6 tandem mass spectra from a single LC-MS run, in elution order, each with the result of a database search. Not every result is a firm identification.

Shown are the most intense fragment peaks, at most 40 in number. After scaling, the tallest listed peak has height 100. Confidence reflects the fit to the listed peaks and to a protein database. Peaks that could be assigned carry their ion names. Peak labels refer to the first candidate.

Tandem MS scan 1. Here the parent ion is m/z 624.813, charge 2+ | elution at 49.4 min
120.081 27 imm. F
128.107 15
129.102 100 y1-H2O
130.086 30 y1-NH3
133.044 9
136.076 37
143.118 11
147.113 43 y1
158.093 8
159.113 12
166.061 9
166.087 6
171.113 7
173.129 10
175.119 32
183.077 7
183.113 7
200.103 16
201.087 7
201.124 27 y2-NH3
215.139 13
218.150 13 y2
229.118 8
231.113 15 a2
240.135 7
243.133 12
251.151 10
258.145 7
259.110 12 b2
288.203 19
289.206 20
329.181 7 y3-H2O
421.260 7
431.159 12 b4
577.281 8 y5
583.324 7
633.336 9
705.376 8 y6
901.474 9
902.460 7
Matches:
1. [Gln->pyro-Glu]-QFDGLKTEEAK [moderate, 80%]
2. another sequence or form [very weak, 20%]
Measured neutral mass: 1247.611 Da

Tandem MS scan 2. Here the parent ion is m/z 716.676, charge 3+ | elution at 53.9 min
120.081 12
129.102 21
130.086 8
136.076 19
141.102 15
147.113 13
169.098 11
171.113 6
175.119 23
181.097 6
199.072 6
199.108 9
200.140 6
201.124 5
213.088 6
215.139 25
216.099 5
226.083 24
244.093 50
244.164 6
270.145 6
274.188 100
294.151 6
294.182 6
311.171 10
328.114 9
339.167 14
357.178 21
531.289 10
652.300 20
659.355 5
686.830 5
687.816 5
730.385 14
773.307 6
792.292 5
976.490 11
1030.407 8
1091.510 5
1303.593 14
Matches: not identified
Measured neutral mass: 2147.006 Da

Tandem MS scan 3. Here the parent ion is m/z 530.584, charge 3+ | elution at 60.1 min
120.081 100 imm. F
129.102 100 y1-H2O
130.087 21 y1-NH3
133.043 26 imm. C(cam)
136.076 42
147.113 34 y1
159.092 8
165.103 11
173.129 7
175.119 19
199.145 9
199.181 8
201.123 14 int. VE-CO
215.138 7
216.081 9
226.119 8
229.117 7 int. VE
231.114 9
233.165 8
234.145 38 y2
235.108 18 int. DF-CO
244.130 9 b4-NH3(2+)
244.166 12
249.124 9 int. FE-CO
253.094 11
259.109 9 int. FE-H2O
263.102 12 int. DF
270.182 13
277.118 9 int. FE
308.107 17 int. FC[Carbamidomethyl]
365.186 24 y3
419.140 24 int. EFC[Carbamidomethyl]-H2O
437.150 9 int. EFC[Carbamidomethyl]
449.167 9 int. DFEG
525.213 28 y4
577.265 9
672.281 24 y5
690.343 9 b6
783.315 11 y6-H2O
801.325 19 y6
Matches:
1. IKDFEGVEFC[Carbamidomethyl]MSK [very strong, 99%]
From protein: Pyridine nucleotide-disulphide oxidoreductase family protein (TDE_1594, Q73MB5) | Protein positions: 568-580 | Taxon: Treponema denticola | Measured neutral mass: 1588.730 Da

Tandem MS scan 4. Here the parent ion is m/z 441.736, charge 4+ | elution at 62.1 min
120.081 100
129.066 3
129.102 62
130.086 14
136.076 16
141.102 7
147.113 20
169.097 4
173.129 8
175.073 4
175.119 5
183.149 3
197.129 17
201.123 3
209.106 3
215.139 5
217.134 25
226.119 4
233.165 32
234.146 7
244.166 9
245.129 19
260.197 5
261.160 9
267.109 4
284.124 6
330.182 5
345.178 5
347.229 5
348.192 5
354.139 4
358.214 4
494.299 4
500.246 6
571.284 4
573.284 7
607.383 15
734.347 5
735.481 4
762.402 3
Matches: unidentified
Measured neutral mass: 1762.915 Da

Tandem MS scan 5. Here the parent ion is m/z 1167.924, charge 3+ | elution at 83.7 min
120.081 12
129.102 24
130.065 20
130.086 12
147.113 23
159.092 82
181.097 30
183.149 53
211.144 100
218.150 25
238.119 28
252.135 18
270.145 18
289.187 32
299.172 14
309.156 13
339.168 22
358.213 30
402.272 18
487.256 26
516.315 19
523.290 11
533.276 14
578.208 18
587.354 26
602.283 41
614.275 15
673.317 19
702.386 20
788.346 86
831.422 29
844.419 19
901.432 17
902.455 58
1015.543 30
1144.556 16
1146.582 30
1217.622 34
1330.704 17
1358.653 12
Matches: not identified
Measured neutral mass: 3500.750 Da

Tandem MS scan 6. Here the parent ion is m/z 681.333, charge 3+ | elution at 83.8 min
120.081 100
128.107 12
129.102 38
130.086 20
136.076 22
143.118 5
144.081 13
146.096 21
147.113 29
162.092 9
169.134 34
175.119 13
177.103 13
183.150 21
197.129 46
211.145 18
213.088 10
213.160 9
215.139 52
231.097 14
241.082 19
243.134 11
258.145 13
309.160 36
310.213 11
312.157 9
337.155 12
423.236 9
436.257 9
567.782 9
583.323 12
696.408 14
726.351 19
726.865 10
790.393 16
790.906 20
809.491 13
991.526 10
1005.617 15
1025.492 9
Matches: unknown
Measured neutral mass: 2040.977 Da

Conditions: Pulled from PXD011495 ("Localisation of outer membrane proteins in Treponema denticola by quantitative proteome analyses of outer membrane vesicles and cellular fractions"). This one is from Treponema denticola ATCC 35405. enzyme=trypsin. Mass spectrometer Q Exactive, fragmentation HCD.